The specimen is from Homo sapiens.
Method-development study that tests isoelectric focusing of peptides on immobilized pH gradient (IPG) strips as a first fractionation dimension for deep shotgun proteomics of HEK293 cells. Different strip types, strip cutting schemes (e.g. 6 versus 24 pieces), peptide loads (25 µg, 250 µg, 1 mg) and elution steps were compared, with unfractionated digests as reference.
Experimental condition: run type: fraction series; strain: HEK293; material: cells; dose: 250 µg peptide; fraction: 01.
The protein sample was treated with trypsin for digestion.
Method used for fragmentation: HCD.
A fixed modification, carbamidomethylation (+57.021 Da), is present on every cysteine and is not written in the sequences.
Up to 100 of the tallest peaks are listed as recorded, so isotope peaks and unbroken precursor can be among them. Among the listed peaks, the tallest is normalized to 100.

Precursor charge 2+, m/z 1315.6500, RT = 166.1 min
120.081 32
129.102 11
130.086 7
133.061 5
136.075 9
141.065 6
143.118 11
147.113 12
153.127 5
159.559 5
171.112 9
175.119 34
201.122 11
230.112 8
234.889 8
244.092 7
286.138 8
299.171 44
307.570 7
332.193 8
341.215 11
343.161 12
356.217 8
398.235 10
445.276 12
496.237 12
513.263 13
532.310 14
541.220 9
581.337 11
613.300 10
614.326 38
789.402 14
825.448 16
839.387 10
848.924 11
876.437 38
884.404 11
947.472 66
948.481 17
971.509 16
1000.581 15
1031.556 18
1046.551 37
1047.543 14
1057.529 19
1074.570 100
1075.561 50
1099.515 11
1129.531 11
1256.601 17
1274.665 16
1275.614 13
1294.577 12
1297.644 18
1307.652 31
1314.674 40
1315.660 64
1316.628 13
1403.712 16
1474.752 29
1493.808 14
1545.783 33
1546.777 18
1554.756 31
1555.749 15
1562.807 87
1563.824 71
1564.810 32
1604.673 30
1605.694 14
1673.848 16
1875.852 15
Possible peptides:
* GLQVDLQSDGAAAEDIVASEQSLGQK isolated at M+1 (0.90)
Modified residues: none | Chemical formula: C109H181N31O44 | Calculated mass: 2628.2879 Da | Bond coverage: 17 of 25 | Taxon: Homo sapiens | Precursor neutral mass: 2629.285 Da (M+1 peak)
Annotation: y1-H2O (129.10), y1-NH3 (130.09), a2 (143.12), y1 (147.11), b2 (171.11), int. DGA (244.09), b3 (299.17), y3 (332.19), int. LQV (341.22), int. QVD (343.16), b4 (398.24), y4 (445.28), b5-NH3 (496.24), b5 (513.26), y5 (532.31), y7 (789.40), y8 (876.44), y9 (947.47), y9 iso1 (948.48), y10 (1046.55), y12 (1274.67), y13 (1403.71), y14 (1474.75), y15 (1545.78), y15 iso1 (1546.78), y17 (1673.85)